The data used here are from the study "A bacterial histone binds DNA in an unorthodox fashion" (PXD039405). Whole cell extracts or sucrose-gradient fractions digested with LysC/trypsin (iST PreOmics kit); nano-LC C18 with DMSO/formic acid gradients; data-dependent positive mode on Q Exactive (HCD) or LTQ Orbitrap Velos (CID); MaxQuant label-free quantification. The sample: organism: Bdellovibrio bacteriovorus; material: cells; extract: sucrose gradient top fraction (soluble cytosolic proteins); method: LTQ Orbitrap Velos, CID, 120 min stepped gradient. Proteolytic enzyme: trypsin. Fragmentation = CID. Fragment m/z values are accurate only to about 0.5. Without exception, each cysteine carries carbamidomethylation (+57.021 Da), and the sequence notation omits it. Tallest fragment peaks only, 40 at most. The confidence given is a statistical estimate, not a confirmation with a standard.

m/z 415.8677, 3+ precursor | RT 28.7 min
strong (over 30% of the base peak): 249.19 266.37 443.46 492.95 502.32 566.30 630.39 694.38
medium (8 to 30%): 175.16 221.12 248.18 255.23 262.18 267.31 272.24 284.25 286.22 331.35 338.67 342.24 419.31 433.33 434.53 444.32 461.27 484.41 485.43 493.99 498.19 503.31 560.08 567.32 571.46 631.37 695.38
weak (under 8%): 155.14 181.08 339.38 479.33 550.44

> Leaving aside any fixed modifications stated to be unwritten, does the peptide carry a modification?
Yes, report oxidation on M2.

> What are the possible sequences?
NM[Oxidation]VNEGSTLHK
Probability correct: 99%

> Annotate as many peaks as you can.
492.95 is y9^2+, 443.46 is y8^2+, 566.30 is y10^2+, 498.19 is y4, 331.35 is b6^2+, 262.18 is b2, 284.25 is y2, 550.44 is b10^2+, 181.08 is b3^2+